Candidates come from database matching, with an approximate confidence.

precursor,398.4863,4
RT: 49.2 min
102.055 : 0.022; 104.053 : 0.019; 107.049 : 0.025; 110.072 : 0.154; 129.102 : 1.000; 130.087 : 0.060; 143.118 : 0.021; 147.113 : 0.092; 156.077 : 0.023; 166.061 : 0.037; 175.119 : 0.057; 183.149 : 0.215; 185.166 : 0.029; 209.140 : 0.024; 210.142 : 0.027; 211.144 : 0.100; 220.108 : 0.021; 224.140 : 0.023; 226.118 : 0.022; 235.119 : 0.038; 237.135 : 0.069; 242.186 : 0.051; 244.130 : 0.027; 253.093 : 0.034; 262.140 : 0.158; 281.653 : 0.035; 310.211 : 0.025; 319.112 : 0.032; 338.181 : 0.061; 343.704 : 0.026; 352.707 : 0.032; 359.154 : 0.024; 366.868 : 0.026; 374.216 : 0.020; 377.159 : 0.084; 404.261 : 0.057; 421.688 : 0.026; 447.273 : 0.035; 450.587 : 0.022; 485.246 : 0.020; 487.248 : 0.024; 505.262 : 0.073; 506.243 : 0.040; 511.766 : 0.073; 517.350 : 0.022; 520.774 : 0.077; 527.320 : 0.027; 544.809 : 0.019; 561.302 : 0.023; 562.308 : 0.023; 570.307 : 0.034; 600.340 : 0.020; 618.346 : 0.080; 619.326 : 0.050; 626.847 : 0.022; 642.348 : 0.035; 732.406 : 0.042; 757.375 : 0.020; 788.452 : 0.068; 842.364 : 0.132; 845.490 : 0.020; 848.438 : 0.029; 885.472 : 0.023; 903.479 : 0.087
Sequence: IKPIVHN(deam)GILKDDK
Estimated confidence: high, 99%
Could also be: none found
Elemental formula: C72H123N19O21
Monoisotopic mass: 1589.9141 Da
Bonds covered: 10 of 13
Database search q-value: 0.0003
Species: Helicobacter cinaedi
Assigned peaks: 110.072: imm H; 129.102: y(1)-18; 130.087: y(1)-17; 147.113: y(1); 242.186: b(2); 244.130: y(2)-18; 262.140: y(2); 310.211: PIV internal; 359.154: y(3)-18; 447.273: PIVH internal; 450.587: y(12)(3+); 487.248: y(4)-18; 505.262: y(4); 511.766: y(9)-18(2+); 520.774: y(9)(2+); 561.302: y(10)-18(2+); 570.307: y(10)(2+); 600.340: y(5)-18; 618.346: y(5); 626.847: y(11)(2+); 788.452: y(7); 885.472: y(8)-18; 903.479: y(8)

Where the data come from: Organism of origin: Helicobacter cinaedi CCUG 18818 = ATCC BAA-847. Sample details: strain: ATCC BAA-847. Protease used: trypsin. Mass spectrometer: Q Exactive HF.